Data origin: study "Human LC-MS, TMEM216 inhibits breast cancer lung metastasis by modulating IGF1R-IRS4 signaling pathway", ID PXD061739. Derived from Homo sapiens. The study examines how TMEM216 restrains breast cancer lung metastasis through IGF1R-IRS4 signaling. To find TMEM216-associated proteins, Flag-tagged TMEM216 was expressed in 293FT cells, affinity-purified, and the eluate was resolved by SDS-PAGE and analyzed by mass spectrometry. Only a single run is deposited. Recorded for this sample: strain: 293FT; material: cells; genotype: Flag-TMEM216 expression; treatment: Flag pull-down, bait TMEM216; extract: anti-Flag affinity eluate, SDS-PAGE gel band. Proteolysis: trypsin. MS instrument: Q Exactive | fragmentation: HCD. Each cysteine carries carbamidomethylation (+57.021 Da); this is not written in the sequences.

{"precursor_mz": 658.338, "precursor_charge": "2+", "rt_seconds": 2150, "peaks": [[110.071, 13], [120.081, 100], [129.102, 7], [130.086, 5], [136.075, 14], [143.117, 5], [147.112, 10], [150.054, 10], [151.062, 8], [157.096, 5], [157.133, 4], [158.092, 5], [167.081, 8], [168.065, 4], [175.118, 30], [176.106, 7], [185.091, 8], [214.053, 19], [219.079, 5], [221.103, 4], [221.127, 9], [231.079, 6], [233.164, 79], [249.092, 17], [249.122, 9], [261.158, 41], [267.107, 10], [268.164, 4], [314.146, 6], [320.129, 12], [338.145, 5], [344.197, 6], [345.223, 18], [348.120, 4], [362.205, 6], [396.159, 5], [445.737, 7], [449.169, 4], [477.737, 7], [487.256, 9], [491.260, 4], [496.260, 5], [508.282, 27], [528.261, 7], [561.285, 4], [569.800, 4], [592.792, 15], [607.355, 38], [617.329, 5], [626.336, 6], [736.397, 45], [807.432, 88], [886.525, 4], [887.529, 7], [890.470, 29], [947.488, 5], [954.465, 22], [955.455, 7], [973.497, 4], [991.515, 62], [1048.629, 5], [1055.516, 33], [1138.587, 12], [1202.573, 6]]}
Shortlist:
1) IFTM[Oxidation]AEVYGIR (confidence 0.99)
Elemental formula: C60H94N14O17S; Theoretical neutral mass: 1314.6642 Da; Cleavages seen: 9 of 10; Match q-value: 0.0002; From protein: Importin-9 (IPO9, Q96P70); Residues: 196-206; Organism: Homo sapiens; Measured neutral mass: 1314.661 Da
Ion assignments:
| m/z | ion |
|---|---|
| 175.118 | y1 +R |
| 345.223 | y3 +GI |
| 508.282 | y4 +Y |
| 607.355 | y5 +V |
| 736.397 | y6 +E |
| 807.432 | y7 +A |
| 954.465 | y8 +M[Oxidation] |
| 477.737 | y8^2 |
| 1055.516 | y9 +T |
| 528.261 | y9^2 |
| 1202.573 | y10 +F |
| 261.158 | b2 +IF |
| 362.205 | b3 +T |
| 158.092 | y1-NH3 |
| 491.260 | y4-NH3 |
| 890.470 | y8-CH4SO |
| 445.737 | y8-CH4SO^2 |
| 991.515 | y9-CH4SO |
| 496.260 | y9-CH4SO^2 |
| 1138.587 | y10-CH4SO |
| 592.792 | y10-H2O^2 |
| 344.197 | b3-H2O |
| 233.164 | a2 |
| 626.336 | p-CH4SO^2 |
| 219.079 | int. M[Oxidation]A |
| 221.127 | int. FT-CO |
| 231.079 | int. TM[Oxidation]-H2O |
| 249.092 | int. TM[Oxidation] |
| 249.122 | int. FT |
| 320.129 | int. TM[Oxidation]A |
| 348.120 | int. M[Oxidation]AE |
| 396.159 | int. FTM[Oxidation] |
| 449.169 | int. TM[Oxidation]AE |
| 120.081 | Imm-F |
| 136.075 | Imm-Y |